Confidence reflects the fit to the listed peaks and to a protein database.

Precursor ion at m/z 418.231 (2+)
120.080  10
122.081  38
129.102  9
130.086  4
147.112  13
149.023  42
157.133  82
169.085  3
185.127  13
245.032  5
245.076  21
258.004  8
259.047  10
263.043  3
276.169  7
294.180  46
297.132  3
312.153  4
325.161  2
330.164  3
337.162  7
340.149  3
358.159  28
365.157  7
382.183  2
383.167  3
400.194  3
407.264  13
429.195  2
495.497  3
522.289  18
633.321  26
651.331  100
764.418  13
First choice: AIEDIFK 99%
Elemental formula: C39H62N8O12; Calculated mass: 834.4487 Da; Matched intensity: 74%; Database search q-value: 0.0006; Protein: Kinesin-like protein (SS50377_16259, V6LT35); Species: Spironucleus salmonicida; Measured neutral mass: 834.447 Da
Matched peaks: 120.080: immonium F, 129.102: y1-H2O, 130.086: y1-NH3, 147.112: y1, 157.133: a2, 185.127: b2, 245.076: internal ED, 276.169: y2-H2O, 294.180: y2, 340.149: internal IED-H2O, 358.159: internal IED, 407.264: y3, 429.195: b4, 522.289: y4, 633.321: y5-H2O, 651.331: y5, 764.418: y6

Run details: The sample originates from Spironucleus salmonicida. Sample details: extract: native anti-HA co-immunoprecipitation eluate. Peptides were generated by digestion with trypsin. Instrument | Orbitrap Fusion Lumos.